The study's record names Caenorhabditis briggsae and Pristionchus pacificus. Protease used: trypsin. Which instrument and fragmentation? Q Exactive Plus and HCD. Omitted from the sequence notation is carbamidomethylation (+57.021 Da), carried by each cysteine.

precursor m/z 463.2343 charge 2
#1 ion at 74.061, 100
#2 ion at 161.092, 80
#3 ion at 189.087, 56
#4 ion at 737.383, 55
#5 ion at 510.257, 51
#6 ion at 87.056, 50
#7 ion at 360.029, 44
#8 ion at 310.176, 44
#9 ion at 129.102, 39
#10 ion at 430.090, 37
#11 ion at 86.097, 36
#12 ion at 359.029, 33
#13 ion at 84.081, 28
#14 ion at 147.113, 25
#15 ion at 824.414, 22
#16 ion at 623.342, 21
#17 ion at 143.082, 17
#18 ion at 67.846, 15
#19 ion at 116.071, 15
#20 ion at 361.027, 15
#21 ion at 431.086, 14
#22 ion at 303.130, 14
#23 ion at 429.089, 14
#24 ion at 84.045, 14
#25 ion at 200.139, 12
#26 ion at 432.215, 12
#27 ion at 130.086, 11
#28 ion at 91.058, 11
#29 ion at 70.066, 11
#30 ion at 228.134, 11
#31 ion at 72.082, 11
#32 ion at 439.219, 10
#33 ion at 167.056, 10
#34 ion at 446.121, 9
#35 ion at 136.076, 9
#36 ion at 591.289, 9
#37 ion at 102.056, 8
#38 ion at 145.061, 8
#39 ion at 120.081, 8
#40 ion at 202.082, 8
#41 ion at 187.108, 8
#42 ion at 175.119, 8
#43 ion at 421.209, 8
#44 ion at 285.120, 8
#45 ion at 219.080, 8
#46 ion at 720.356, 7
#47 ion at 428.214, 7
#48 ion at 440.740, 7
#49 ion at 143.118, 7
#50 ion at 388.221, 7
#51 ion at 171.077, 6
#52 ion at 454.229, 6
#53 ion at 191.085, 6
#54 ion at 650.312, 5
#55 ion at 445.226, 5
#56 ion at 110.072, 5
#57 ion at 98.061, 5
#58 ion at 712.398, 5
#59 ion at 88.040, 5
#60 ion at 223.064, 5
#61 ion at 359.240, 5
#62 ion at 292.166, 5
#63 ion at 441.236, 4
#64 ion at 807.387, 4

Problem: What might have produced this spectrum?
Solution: TSNIAEYK (prob. 0.99)

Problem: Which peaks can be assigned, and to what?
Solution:
  74.061 a1
  84.045 imm(E-18)
  84.081 imm(K-17)
  86.097 imm(L/I)
  87.056 imm(N)
  102.056 imm(E)
  129.102 y1-18
  130.086 y1-17
  136.076 imm(Y)
  147.113 y1
  161.092 a2
  171.077 b2-18
  189.087 b2
  200.139 int(NI-28)
  202.082 int(SN)
  228.134 int(NI)
  285.120 b3-18
  292.166 y2-18
  303.130 b3
  310.176 y2
  421.209 y3-18
  428.214 int(NIAE)
  439.219 y3
  454.229 precursor-18^2
  510.257 y4
  623.342 y5
  720.356 y6-17
  737.383 y6
  807.387 y7-17
  824.414 y7